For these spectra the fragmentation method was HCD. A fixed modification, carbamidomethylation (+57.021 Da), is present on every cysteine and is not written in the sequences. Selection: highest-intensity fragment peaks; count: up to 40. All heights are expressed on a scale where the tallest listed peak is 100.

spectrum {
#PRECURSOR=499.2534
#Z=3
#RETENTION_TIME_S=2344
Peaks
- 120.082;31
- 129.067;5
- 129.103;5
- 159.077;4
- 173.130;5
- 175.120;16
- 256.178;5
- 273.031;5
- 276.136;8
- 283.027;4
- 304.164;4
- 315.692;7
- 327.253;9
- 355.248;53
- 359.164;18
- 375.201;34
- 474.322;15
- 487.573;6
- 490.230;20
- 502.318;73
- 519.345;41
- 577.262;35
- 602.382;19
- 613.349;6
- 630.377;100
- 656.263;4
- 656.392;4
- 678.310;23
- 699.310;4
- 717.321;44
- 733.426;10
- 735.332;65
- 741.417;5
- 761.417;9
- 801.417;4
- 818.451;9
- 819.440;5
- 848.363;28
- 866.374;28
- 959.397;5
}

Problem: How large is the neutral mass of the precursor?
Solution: That works out to 1494.738 Da: (m/z − 1.00728) × 3.

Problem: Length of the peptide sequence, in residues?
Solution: The peptide has 13 residues.

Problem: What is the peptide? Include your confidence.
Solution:
1. RVVFQMGTSDAER [99%]

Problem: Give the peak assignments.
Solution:
630.38 → b5
502.32 → b4
735.33 → y7
355.25 → b3
717.32 → y7-H2O
577.26 → y5
375.20 → y3
120.08 → immonium F
866.37 → y8
848.36 → y8-H2O
678.31 → y6
490.23 → y4
602.38 → a5
359.16 → y7-H2O++
175.12 → y1
474.32 → a4
733.43 → a6
761.42 → b6
327.25 → a3
276.14 → int FQ
315.69 → b5++
613.35 → b5-NH3
256.18 → b2
159.08 → int GT
304.16 → y2
801.42 → b7-NH3

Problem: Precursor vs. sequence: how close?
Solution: Calc. m/z 499.2489, error +9.0 ppm.

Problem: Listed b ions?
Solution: b2, b3, b4, b5 and b6.